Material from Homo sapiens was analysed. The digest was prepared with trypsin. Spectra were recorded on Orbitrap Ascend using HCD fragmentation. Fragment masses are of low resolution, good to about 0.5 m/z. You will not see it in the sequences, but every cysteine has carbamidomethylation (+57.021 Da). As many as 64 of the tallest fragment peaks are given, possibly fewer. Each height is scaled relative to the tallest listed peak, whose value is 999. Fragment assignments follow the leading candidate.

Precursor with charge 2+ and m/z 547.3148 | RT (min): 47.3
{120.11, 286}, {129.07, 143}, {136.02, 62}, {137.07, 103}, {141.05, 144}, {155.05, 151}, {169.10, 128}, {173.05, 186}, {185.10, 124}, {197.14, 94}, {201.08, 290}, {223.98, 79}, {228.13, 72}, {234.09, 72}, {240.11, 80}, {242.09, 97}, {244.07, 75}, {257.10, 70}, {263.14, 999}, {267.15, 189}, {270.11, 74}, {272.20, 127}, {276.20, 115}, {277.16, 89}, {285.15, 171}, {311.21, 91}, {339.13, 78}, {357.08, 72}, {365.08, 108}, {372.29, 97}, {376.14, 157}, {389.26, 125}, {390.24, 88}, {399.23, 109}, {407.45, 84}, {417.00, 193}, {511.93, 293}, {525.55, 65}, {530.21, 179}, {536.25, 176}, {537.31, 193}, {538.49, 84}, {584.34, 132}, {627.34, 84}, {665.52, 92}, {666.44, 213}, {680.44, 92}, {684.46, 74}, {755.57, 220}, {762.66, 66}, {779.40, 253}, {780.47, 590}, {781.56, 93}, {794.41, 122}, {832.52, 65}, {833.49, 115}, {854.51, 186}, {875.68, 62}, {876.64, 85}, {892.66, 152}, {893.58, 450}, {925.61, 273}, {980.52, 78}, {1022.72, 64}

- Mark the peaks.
  780.47 a8 | 511.93 y9(2+) | 925.61 y8 | 755.57 y6 | 854.51 y7 | 141.05 a2 | 169.10 b2 | 185.10 y1 | 399.23 y3 | 311.21 a4 | 627.34 y5 | 240.11 b3 | 339.13 b4 | 1022.72 y9

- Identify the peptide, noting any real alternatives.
  APAVQDLLTR(+10) - almost certain, 99%

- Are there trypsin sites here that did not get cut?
  It has none.

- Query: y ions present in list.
  y1, y3, y5, y6, y7, y8 and y9.

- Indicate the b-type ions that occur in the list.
  b2, b3 and b4.